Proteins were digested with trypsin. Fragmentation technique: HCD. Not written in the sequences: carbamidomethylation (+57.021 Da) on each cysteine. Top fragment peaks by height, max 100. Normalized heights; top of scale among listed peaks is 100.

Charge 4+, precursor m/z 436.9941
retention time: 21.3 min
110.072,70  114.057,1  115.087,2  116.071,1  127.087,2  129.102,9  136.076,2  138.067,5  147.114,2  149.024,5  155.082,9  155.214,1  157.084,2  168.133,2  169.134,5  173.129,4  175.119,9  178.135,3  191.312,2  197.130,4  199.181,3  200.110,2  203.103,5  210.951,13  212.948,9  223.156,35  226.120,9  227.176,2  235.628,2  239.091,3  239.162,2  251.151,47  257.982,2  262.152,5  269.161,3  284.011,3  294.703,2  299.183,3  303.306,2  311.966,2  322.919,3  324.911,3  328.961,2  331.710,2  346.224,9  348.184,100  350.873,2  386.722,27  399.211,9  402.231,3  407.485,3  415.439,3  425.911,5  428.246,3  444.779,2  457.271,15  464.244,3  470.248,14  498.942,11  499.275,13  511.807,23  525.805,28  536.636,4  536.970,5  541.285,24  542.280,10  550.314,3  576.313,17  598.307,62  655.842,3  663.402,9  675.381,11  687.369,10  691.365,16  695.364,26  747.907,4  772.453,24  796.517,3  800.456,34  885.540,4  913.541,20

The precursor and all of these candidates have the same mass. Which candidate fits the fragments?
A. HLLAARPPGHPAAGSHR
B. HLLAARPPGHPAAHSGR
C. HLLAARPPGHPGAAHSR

C, sequence HLLAARPPGHPGAAHSR. Ion matches (b and y): 18 for A, 17 for B and 24 for C.

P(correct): 99%
What each peak is: 110.072 [H immonium] | 127.087 [int. PG-CO] | 155.082 [int. PG] | 175.119 [y1] | 199.181 [int. LL-CO] | 200.110 [y3^2+] | 223.156 [a2] | 226.120 [int. PGA] | 227.176 [int. LL] | 235.628 [y4^2+] | 251.151 [b2] | 262.152 [y2] | 299.183 [int. AAR] | 331.710 [b6^2+] | 346.224 [b3-H2O] | 348.184 [y7^2+] | 350.873 [b10^3+] | 399.211 [y3] | 402.231 [b12^3+] | 425.911 [b13^3+] | 457.271 [b9^2+] | 470.248 [y4] | 498.942 [y15^3+] | 499.275 [y15^3+ M+1] | 525.805 [b10^2+] | 536.636 [y16^3+] | 536.970 [y16^3+ M+1] | 541.285 [y5] | 542.280 [y11^2+] | 598.307 [y6] | 655.842 [y13^2+] | 691.365 [y14^2+] | 695.364 [y7] | 747.907 [y15^2+] | 885.540 [a9] | 913.541 [b9]